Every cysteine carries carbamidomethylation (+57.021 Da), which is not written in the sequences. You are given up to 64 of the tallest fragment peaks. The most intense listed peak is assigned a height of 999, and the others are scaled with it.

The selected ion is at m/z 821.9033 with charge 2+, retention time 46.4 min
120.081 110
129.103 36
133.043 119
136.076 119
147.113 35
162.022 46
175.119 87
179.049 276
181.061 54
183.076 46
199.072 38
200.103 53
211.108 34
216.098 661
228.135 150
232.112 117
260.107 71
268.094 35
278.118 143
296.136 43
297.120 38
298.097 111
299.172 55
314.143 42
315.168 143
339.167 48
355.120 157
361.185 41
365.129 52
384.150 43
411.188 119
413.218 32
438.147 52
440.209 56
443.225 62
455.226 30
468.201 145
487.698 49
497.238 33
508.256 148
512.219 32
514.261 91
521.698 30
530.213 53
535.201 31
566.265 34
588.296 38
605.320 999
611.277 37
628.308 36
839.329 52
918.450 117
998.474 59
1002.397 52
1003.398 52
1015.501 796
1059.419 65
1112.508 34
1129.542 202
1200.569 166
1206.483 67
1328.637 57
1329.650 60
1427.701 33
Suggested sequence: SQVQANPPTDPFWR, probability 0.99
Monoisotopic mass: 1641.7900 Da
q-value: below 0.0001
Observed mass: 1641.792 Da
Stretches of unproven order: S1-Q2, P8-D10, P11-W13
Assignments:
F immonium	120.081
y1	175.119
b2-NH3	199.072
int. QA	200.103
b2	216.098
int. QV	228.135
int. VQA	299.172
int. QAN	314.143
b3	315.168
int. PPTD	411.188
int. VQAN	413.218
b4	443.225
b5-NH3	497.238
y8(2+)	508.256
b5	514.261
y4-NH3	588.296
y4	605.320
b6-NH3	611.277
b6	628.308
y7	918.450
y8-NH3	998.474
y8	1015.501
y9-NH3	1112.508
y9	1129.542
y10	1200.569
y11	1328.637
y11 M+1	1329.650
y12	1427.701
Another precursor seems to contribute: CHGLPCNYGFCVC (2+, m/z 822.32): y1 179.049, y2 278.118, b2 298.097, b3 355.120, y3 438.147, b4 468.201, b7 839.329, b8 1002.397, b9 1059.419, b10 1206.483

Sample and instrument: Proteins were subjected to digestion with trypsin. For these spectra the fragmentation method was HCD.